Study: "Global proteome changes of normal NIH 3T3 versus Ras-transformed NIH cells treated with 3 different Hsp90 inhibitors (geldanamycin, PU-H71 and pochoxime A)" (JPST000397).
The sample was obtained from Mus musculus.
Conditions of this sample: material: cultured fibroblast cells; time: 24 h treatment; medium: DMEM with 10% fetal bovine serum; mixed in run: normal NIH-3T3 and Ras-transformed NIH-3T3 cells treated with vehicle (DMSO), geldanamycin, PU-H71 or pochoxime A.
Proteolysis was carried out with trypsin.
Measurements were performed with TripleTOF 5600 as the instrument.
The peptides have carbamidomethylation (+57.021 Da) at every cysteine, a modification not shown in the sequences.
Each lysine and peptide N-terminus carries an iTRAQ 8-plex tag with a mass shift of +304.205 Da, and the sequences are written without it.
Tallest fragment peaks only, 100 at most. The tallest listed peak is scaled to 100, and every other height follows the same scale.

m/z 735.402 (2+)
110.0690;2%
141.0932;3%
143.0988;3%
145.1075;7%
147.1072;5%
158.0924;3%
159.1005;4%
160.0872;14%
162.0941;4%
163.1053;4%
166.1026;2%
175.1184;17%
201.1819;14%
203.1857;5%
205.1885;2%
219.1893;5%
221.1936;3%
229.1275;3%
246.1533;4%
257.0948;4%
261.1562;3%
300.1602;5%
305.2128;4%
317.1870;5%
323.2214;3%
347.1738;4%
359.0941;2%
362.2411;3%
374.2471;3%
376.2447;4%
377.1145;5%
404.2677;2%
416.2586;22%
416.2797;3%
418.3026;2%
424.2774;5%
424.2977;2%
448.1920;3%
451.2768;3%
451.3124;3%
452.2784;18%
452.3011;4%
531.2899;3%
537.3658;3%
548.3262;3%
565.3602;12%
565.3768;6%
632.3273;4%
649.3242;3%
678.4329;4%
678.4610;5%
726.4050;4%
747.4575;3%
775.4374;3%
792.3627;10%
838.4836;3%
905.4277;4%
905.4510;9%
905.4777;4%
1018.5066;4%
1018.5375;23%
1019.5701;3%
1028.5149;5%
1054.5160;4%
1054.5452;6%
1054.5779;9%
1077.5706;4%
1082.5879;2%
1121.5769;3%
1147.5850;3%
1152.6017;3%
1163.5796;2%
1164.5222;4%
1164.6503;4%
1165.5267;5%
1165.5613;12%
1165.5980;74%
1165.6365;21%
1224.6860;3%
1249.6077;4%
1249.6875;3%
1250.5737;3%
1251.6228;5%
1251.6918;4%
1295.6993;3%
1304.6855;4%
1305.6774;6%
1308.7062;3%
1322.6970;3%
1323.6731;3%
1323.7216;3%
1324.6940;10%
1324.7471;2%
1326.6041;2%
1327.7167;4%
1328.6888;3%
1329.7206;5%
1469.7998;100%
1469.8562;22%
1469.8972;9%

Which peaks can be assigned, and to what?
y(1) 175.1184
y(2) 246.1533
y(3) 317.1870
y(4) 416.2586
y(5) 531.2899
y(6) 632.3273
y(7) 792.3627
y(8) 905.4510
y(9) 1018.5375
b(1) 452.2784
b(2) 565.3602
b(3) 678.4610
b(4) 838.4836
b(6) 1054.5452
b(9) 1295.6993
y(1)-NH3 158.0924
y(2)-NH3 229.1275
y(3)-NH3 300.1602
a(1) 424.2774
a(2) 537.3658
prec-H2O 2+ 726.4050
prec 1469.7998
tag ion 305.2128

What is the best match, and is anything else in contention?
FLICTDVAAR
Confidence: 99%

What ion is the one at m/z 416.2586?
The ion y(4) accounts for m/z 416.2586: the last 4 residues (VAAR), charge 1+.